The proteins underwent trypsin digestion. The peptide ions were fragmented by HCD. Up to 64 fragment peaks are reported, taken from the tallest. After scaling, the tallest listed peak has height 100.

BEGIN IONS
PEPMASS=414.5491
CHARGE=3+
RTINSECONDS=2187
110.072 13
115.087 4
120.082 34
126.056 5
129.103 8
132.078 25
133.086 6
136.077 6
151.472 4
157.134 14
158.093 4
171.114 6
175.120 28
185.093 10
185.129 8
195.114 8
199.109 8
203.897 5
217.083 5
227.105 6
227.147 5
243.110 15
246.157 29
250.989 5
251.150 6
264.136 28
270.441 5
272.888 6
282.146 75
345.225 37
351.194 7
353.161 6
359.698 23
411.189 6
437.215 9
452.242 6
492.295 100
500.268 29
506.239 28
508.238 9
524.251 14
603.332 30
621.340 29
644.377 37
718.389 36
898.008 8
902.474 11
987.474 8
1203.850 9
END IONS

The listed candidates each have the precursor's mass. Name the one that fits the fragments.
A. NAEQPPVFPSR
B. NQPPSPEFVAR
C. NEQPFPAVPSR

B (NQPPSPEFVAR).

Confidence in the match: 99%
Fragment ions: 492.295 y(4), 282.146 int PPS, 345.225 y(3), 718.389 y(6), 120.082 Imm-F, 603.332 y(5)-H2O, 246.157 y(2), 500.268 y(9) 2+, 621.340 y(5), 506.239 b(5)-H2O, 175.120 y(1), 264.136 int PPS-H2O, 359.698 y(6) 2+, 243.110 b(2), 524.251 b(5), 902.474 y(8), 185.093 int PS, 508.238 int PPSPE, 437.215 b(4), 199.109 int PE-CO, 195.114 int PP, 411.189 int PSPE, 227.105 int PE, 171.114 int VA, 158.093 y(1)-NH3